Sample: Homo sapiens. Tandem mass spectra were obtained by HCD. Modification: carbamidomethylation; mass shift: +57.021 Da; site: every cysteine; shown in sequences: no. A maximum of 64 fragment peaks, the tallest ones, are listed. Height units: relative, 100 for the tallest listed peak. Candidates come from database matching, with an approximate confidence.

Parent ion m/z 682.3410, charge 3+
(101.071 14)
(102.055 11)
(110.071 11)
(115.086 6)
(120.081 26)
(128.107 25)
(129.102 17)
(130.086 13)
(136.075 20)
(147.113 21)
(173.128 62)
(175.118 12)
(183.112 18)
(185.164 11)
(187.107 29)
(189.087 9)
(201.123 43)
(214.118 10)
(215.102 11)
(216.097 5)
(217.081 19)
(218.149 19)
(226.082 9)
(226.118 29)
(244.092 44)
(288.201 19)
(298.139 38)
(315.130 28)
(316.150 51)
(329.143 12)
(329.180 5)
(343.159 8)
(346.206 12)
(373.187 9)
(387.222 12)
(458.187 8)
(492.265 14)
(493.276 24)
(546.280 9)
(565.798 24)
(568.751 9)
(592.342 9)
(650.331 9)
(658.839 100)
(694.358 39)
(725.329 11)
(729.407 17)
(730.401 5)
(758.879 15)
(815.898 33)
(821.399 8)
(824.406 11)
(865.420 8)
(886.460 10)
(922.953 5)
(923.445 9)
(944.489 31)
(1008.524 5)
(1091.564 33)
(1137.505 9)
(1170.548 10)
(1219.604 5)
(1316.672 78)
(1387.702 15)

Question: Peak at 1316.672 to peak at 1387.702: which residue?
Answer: Spacing 71.030 -> alanine (A), residue mass 71.037.

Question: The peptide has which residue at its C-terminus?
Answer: K = lysine.

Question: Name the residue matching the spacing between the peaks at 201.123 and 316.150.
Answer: The gap equals 115.027 and corresponds to aspartate (D), which has a residue mass of 115.027.

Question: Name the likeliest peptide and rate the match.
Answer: {"VTDVNEAPQFSQHVFQAK": 0.99}

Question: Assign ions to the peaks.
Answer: 147.113 (y1) | 218.149 (y2) | 346.206 (y3) | 493.276 (y4) | 592.342 (y5) | 729.407 (y6) | 944.489 (y8) | 1091.564 (y9) | 546.280 (y9²⁺) | 1219.604 (y10) | 1316.672 (y11) | 658.839 (y11²⁺) | 1387.702 (y12) | 694.358 (y12²⁺) | 758.879 (y13²⁺) | 815.898 (y14²⁺) | 865.420 (y15²⁺) | 922.953 (y16²⁺) | 201.123 (b2) | 316.150 (b3) | 129.102 (y1-H2O) | 130.086 (y1-NH3) | 329.180 (y3-NH3) | 650.331 (y11-NH3²⁺) | 183.112 (b2-H2O) | 298.139 (b3-H2O) | 1170.548 (b11-H2O) | 173.128 (a2) | 187.107 (int(DV-CO)) | 189.087 (int(TD-CO)) | 214.118 (int(VN)) | 215.102 (int(DV)) | 216.097 (int(SQ)) | 217.081 (int(TD)) | 226.082 (int(NE-H2O)) | 226.118 (int(PQ)) | 244.092 (int(NE)) | 315.130 (int(NEA)) | 329.143 (int(DVN)) | 343.159 (int(VNE)) | 373.187 (int(PQF)) | 458.187 (int(DVNE)) | 725.329 (int(PQFSQH)) | 101.071 (imm(Q)) | 102.055 (imm(E)) | 110.071 (imm(H)) | 120.081 (imm(F))

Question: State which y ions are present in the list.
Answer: y1, y2, y3, y4, y5, y6, y8, y9, y10, y11, y12, y13, y14, y15 and y16.

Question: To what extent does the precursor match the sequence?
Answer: That is an error of -0.1 ppm, since the calculated m/z is 682.3411.

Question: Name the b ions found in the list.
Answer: b2 and b3.